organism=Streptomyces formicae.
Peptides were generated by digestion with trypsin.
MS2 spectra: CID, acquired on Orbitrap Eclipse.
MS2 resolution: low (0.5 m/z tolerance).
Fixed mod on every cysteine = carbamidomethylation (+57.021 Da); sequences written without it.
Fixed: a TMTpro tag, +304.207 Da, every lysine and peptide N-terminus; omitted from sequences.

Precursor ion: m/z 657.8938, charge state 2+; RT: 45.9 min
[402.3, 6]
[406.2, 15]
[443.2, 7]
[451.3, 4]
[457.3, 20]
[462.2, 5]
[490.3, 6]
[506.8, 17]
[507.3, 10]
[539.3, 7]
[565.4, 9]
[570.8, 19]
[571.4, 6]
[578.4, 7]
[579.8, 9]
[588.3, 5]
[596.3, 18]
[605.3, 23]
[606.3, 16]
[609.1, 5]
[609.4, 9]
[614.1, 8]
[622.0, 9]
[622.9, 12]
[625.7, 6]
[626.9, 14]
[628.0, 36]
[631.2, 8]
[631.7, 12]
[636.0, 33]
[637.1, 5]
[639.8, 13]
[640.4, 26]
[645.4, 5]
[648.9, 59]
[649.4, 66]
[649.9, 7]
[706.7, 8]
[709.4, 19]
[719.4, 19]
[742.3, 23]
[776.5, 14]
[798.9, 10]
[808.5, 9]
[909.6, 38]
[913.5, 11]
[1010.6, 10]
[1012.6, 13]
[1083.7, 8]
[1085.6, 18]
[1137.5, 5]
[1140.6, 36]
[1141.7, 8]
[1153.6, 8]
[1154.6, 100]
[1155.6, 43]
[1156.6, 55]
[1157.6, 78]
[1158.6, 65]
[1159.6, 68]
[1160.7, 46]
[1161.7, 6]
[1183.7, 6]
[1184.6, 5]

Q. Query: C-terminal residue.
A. The residue is arginine (R).

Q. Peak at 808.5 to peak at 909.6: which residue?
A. The observed gap, 101.1, agrees with the residue mass of threonine (T), 101.0.

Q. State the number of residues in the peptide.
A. It contains 9 residues.

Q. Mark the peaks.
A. y3 at 402.3, y4 at 539.3, y5 at 596.3, y6 at 709.4, y7 at 808.5, y8 at 909.6, b1 at 406.2, b2 at 507.3, b4 at 719.4, b5 at 776.5, b6 at 913.5, b6^2+ at 457.3, b7 at 1012.6, b7^2+ at 506.8, b8 at 1140.6, b8^2+ at 570.8, b2-NH3 at 490.3, b3-H2O at 588.3, a3 at 578.4, p-H2O^2+ at 649.4, b8 M+1 at 1141.7

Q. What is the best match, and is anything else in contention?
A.
1) TTVLGHVQR (99%)

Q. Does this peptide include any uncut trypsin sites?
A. The peptide contains none.

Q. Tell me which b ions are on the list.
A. b1, b2, b4, b5, b6, b7 and b8.

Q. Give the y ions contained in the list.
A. y3, y4, y5, y6, y7 and y8.

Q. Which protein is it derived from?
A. Pyrophosphate--fructose 6-phosphate 1-phosphotransferase (pfp, A0A291Q5P3), residues 267 to 275.